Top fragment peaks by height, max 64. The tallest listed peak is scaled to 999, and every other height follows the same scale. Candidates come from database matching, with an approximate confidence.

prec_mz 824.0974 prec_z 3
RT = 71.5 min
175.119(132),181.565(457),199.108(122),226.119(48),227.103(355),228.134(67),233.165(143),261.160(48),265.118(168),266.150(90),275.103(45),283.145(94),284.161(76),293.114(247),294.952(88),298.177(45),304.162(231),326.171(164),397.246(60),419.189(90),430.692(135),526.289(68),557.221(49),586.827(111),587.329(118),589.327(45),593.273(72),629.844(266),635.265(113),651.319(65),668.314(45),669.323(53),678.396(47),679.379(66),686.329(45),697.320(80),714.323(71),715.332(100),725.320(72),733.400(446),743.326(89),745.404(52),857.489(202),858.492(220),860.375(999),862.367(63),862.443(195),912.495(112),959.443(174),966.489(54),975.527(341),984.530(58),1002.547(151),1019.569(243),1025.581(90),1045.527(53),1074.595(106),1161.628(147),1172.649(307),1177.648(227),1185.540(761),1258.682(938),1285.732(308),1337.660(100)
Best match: LFSFLHSK[+42.0106]K[+42.0106]IPEVPQTDDER
Confidence: 0.90
Modifications: acetylation on K8 and acetylation on K9
Formula: C112H172N28O35
Theoretical neutral mass: 2469.2540 Da
Precursor mass error: +6.6 ppm
Share of listed intensity explained: 39%
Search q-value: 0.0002
Residues whose order the peaks leave open: L1-F2, S3-H6, S7-K8, P11-E12, P14-Q15, T16-D17
Peak labels:
175.119	y1
233.165	a2
261.160	b2
304.162	y2
326.171	int PEV
419.189	y3
430.692	y7^2
557.221	int PQTDD
586.827	b9^2
587.329	b9^2 M+1
593.273	y10^2
635.265	y5
745.404	b6
860.375	y7
959.443	y8
984.530	b8-18
1002.547	b8
1172.649	b9
1185.540	y10
1285.732	b10

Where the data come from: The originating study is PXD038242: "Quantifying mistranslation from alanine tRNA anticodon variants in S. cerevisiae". Organism of origin: Saccharomyces cerevisiae. Proteins were proteolysed with trypsin. The instrument was Orbitrap Eclipse, and the fragmentation method was HCD.